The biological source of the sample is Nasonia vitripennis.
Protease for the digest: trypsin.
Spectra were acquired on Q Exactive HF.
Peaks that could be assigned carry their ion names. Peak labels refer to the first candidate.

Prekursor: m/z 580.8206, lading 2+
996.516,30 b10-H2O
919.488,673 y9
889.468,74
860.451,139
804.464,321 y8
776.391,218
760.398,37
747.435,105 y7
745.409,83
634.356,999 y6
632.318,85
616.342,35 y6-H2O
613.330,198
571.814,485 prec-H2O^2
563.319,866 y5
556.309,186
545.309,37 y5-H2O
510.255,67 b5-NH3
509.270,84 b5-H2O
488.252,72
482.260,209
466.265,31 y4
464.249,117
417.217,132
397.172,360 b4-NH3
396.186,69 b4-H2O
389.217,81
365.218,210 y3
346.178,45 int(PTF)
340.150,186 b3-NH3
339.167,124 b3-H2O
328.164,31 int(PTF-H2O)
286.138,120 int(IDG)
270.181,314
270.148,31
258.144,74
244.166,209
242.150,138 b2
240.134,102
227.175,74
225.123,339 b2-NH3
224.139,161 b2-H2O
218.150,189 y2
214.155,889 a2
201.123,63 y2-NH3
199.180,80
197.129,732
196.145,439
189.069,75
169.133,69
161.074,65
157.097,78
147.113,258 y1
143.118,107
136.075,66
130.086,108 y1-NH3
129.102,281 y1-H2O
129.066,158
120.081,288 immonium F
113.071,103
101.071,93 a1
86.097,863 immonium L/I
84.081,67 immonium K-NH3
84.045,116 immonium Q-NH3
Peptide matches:
  QIDGIAPTFAK [99%]
Mods: none
Molecular formula: C53H85N13O16
Calculated monoisotopic mass: 1159.6237 Da
Precursor mass error: +2.5 ppm
Share of listed intensity explained: 66%
Backbone bonds with an ion: 9 of 10
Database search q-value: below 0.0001
Neutral mass: 1159.627 Da
Residues whose order the peaks leave open: Q1-I2